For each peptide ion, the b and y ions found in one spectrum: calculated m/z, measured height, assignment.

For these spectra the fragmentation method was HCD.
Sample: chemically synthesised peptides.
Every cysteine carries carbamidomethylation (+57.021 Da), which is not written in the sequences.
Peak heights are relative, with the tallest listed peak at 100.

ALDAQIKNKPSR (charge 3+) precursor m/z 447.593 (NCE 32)
(175.119, 3.4) y1
(180.106, 0.7) y3^2+
(185.128, 11.6) b2
(244.153, 0.1) y4^2+
(262.151, 1.1) y2
(300.155, 4.1) b3
(301.174, 0.5) y5^2+
(359.204, 17.6) y3
(365.222, 3.5) y6^2+
(371.193, 0.5) b4
(421.764, 6.4) y7^2+
(485.793, 5.1) y8^2+
(487.299, 6.9) y4
(491.788, 0.2) b9^2+
(499.251, 0.5) b5
(521.312, 29.6) y9^2+
(540.314, 0.1) b10^2+
(578.825, 100.0) y10^2+
(583.830, 0.7) b11^2+
(601.342, 19.5) y5
(635.367, 14.9) y11^2+
(729.437, 22.2) y6
(842.521, 10.7) y7
(854.473, 0.2) b8
(970.579, 1.3) y8
(1041.616, 0.2) y9

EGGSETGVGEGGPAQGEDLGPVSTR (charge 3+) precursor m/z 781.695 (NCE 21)
(175.119, 9.1) y1
(276.167, 8.9) y2
(280.164, 17.7) y5^2+
(308.674, 5.4) y6^2+
(363.199, 27.2) y3
(460.167, 12.9) b5
(515.762, 6.0) y10^2+
(559.320, 50.6) y5
(561.215, 10.6) b6
(579.791, 21.3) y11^2+
(616.341, 100.0) y6
(618.237, 4.9) b7
(663.836, 29.0) y13^2+
(692.347, 11.3) y14^2+
(717.305, 62.2) b8
(720.857, 32.2) y15^2+
(729.425, 22.7) y7
(774.326, 8.6) b9
(785.379, 8.7) y16^2+
(813.890, 76.7) y17^2+
(844.452, 30.0) y8
(863.424, 5.1) y18^2+
(891.935, 11.4) y19^2+
(903.369, 23.9) b10
(942.458, 14.5) y20^2+
(960.391, 4.2) b11
(973.495, 10.6) y9
(1017.412, 18.5) b12
(1030.516, 65.8) y10
(1050.496, 5.8) y22^2+
(1158.575, 9.9) y11
(1185.502, 16.9) b14
(1313.560, 8.1) b15
(1614.651, 6.5) b18

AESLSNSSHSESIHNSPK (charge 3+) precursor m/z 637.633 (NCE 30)
(147.113, 5.4) y1
(201.087, 41.6) b2
(244.166, 8.6) y2
(288.119, 6.5) b3
(331.198, 5.1) y3
(655.310, 15.6) y12^2+
(712.332, 19.6) y13^2+
(755.848, 53.7) y14^2+
(812.390, 30.1) y15^2+
(855.906, 100.0) y16^2+
(998.490, 8.5) y9

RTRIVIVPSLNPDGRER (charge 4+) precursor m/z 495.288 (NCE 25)
(175.119, 6.8) y1
(207.632, 3.3) b3^2+
(259.146, 100.0) y4^2+
(313.708, 1.4) b5^2+
(365.186, 8.9) y6^2+
(370.250, 1.7) b6^2+
(380.863, 3.9) y10^3+
(419.785, 4.8) b7^2+
(422.207, 3.6) y7^2+
(511.827, 10.0) b9^2+
(517.284, 0.9) y4
(568.369, 10.0) b10^2+
(570.791, 15.9) y10^2+
(602.011, 11.1) b16^3+
(608.015, 4.0) y16^3+
(620.326, 2.3) y11^2+
(625.391, 12.1) b11^2+
(676.868, 1.1) y12^2+
(729.364, 2.4) y6
(731.430, 46.3) b13^2+
(782.944, 1.1) y14^2+

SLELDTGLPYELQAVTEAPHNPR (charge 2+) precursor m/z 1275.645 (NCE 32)
(201.123, 16.4) b2
(272.172, 29.9) y2
(330.166, 31.4) b3
(620.326, 40.0) y5
(691.363, 28.3) y6
(716.346, 16.9) b7
(829.430, 11.4) b8
(861.434, 19.5) y15^2+
(921.454, 39.0) y8
(1020.522, 18.2) y9
(1091.559, 17.3) y10
(1219.618, 21.9) y11
(1332.702, 19.7) y12
(1721.861, 100.0) y15